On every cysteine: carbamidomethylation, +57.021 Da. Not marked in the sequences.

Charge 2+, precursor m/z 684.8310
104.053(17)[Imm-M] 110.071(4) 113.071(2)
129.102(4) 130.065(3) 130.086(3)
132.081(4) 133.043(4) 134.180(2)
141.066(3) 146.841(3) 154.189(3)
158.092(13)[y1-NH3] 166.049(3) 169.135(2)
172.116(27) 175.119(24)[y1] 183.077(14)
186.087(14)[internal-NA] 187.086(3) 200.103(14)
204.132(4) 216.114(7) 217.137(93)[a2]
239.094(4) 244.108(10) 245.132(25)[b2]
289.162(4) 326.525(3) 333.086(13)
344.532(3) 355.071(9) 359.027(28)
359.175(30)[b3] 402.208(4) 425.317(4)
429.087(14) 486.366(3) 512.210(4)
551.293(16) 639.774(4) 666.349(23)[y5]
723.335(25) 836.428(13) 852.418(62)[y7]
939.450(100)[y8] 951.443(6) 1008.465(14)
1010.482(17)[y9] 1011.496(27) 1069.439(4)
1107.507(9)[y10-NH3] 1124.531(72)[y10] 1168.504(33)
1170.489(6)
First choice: MINASGETQYVR (0.99)
Molecular formula: C57H93N17O20S; Calculated monoisotopic mass: 1367.6503 Da; Precursor mass error: -2.1 ppm; Explained intensity: 58%; Bonds covered: 6 of 11; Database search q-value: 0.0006; Residues whose order the peaks leave open: M1-I2, G6-E7, T8-V11

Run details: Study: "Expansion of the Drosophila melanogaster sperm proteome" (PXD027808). Taxon: Drosophila melanogaster. Conditions of this sample: strain: w1118; material: sperm from seminal vesicles; time: 7 days old; medium: cornmeal medium. The digesting enzyme was trypsin. These spectra were measured on Q Exactive.